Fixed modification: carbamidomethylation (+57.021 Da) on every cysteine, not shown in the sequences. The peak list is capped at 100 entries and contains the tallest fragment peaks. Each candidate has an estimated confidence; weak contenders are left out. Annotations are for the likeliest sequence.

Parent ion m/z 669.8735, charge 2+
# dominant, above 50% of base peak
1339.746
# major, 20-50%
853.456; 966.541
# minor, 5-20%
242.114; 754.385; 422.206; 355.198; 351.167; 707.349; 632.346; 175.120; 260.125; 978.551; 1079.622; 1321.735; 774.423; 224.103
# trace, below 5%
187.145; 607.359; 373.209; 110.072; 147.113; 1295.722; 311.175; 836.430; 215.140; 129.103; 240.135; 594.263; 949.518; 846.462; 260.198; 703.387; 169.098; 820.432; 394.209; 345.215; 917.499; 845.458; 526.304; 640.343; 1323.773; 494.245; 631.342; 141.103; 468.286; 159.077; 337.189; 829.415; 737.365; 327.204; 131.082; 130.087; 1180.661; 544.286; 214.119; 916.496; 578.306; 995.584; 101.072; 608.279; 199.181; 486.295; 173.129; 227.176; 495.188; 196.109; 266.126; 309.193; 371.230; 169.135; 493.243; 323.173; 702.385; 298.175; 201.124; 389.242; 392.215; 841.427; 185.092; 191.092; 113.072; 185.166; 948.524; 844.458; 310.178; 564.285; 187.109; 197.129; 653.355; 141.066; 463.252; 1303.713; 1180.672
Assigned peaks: 147.113 y1; 260.198 y2; 389.242 y3; 526.304 y4; 640.343 y5; 754.385 y6; 853.456 y7; 966.541 y8; 1079.622 y9; 1180.672 y10; 159.077 b2; 260.125 b3; 373.209 b4; 486.295 b5; 129.103 y1-H2O; 130.087 y1-NH3; 371.230 y3-H2O; 737.365 y6-NH3; 836.430 y7-NH3; 948.524 y8-H2O; 949.518 y8-NH3; 141.066 b2-H2O; 242.114 b3-H2O; 355.198 b4-H2O; 468.286 b5-H2O; 131.082 a2; 345.215 a4; 327.204 internal LVN; 110.072 immonium H
Matches:
1) GTTLLVNNHELK	99%
Mods: none | Precursor error: +1.6 ppm | Stretches of unproven order: G1-T2

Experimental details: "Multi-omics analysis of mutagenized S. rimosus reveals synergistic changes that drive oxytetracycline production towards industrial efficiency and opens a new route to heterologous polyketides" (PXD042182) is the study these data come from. The sample under study is from Streptomyces rimosus subsp. rimosus. Sample details: material: cells. Peptides were produced with trypsin as the protease. Acquired on Q Exactive HF. Fragment peaks have been charge-reduced to 1+ wherever their charge could be determined.